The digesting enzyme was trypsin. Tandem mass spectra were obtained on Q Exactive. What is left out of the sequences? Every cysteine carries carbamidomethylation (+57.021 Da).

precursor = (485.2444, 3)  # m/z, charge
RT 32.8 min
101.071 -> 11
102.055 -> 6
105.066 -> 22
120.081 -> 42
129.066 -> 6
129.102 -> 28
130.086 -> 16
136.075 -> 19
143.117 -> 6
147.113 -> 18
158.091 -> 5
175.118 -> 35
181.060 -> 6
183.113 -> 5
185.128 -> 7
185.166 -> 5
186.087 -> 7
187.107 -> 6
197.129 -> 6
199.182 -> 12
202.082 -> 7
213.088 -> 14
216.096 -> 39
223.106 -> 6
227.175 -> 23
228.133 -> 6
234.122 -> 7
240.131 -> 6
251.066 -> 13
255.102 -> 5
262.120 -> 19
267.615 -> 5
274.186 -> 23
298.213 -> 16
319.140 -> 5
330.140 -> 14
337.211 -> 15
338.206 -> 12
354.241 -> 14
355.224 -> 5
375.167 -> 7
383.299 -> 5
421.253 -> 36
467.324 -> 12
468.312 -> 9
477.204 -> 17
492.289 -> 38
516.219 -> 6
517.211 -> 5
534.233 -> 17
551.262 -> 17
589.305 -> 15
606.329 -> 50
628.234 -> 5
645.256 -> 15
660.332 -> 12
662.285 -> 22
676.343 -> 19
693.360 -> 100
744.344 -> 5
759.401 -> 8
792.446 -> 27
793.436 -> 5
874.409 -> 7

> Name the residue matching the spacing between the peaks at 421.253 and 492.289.
The spacing comes out at 71.036. That corresponds to alanine (A), residue mass 71.037.

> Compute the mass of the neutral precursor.
Evaluating 3 × (m/z − 1.00728) gives 1452.711 Da.

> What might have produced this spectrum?
SQNFGQVSNAFVR (high, 99%)

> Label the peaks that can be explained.
ion	m/z
y6	693.360
y5	606.329
F immonium	120.081
b2	216.096
y4	492.289
y3	421.253
y1	175.118
y7	792.446
y2	274.186
b6	662.285
y6-NH3	676.343
b5	534.233
b4	477.204
b6-NH3	645.256
y5-NH3	589.305
b3	330.140
Q immonium	101.071
int GQ	186.087
int SN	202.082
int VS	187.107
b5-H2O	516.219
int QV	228.133
b5-NH3	517.211
int NFG	319.140
y1-NH3	158.091

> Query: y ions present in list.
y1, y2, y3, y4, y5, y6 and y7.

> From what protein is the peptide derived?
General stress protein 16U (yceD, P80875), residues 119 to 131; the same sequence is also encoded elsewhere (other genes: 1).

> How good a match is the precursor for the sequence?
Expected m/z 485.2443; deviation +0.3 ppm.

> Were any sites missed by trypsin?
Zero missed sites.